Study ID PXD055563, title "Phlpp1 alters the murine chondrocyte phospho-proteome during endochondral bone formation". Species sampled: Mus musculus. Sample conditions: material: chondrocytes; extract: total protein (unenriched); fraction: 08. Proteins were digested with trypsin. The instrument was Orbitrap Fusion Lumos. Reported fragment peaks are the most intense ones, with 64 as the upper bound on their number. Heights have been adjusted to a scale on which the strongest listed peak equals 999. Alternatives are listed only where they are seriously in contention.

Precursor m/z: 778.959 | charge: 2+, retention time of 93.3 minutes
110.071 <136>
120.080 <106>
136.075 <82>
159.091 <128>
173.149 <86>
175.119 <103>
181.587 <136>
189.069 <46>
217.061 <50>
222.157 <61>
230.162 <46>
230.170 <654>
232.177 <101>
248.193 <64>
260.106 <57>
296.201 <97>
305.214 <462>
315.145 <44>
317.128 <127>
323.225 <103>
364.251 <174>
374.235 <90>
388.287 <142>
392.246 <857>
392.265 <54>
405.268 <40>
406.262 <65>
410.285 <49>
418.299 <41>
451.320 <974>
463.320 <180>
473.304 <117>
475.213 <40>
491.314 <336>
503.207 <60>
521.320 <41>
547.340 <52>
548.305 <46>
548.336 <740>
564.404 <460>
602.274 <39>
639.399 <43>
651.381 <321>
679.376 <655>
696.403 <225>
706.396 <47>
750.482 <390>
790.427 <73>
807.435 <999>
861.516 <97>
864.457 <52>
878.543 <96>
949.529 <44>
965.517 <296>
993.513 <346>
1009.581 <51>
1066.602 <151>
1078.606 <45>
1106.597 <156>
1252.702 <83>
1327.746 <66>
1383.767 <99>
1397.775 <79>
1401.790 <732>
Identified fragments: 451.320 y(1) +K[TMTpro], 564.404 y(2) +L, 750.482 y(3) +W, 878.543 y(4) +Q, 1009.581 y(5) +M, 1066.602 y(6) +G, 392.246 b(1) +[TMTpro]-S, 491.314 b(2) +V, 548.336 b(3) +G, 679.376 b(4) +M, 807.435 b(5) +Q, 993.513 b(6) +W, 1106.597 b(7) +L, 861.516 y(4)-NH3, 473.304 b(2)-H2O, 364.251 a(1), 463.320 a(2), 651.381 a(4), 965.517 a(6), 1078.606 a(7), 189.069 int GM, 260.106 int MQ, 315.145 int QW, 317.128 int GMQ, 503.207 int GMQW, 159.091 Imm-W, 305.214 cleaved tag
Putative IDs:
* [TMTpro]-SVGMQWLK[TMTpro] (prob. 0.99)
Formula: C59[13C]14H119N13[15N]4O17S; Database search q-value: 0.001; Measured neutral mass: 1555.903 Da; Stretches of unproven order: none